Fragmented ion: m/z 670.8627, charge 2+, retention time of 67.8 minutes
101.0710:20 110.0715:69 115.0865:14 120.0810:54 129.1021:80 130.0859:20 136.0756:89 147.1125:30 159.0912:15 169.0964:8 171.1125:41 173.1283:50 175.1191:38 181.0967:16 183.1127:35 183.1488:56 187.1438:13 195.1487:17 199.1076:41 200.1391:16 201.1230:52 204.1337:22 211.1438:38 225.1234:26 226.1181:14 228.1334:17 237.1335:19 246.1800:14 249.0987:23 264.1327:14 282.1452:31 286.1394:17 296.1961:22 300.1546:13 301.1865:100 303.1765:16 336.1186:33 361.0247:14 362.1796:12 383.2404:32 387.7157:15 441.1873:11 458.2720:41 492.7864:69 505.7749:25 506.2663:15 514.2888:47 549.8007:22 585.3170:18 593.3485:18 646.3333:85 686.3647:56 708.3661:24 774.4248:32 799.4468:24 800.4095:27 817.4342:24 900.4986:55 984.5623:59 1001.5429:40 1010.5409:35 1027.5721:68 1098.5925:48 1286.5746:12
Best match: [Acetyl]-SLPTTITAMHVK
ID confidence: probable
Mods: acetylation on the N-terminus
Chemical formula: C59H101N15O18S
Error: -4.6 ppm
Intensity explained: 30%
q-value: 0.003
From protein: Mitochondrial enolase superfamily member 1 (DPMN_091652, A0A9D4QZB0)
Taxon: Dreissena polymorpha
Order not fixed by the main ion series: S1-L2, A8-M9
Identified fragments: y1-H2O at 129.1021; imm(H) at 110.0715; y6 at 686.3647; y8 at 900.4986; y10 at 1098.5925; int PTTIT at 514.2888; y9 at 1001.5429; y3 at 383.2404; int PTT-H2O at 282.1452; y1 at 147.1125; b2-H2O at 225.1234; y7 at 799.4468; y10^2 at 549.8007; y1-NH3 at 130.0859; y5 at 585.3170; y2 at 246.1800; int PTT at 300.1546; int TAMH at 441.1873

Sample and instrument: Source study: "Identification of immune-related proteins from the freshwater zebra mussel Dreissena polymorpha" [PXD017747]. The biological material was derived from Dreissena polymorpha. Cleavage enzyme: trypsin. These spectra were measured on Q Exactive HF.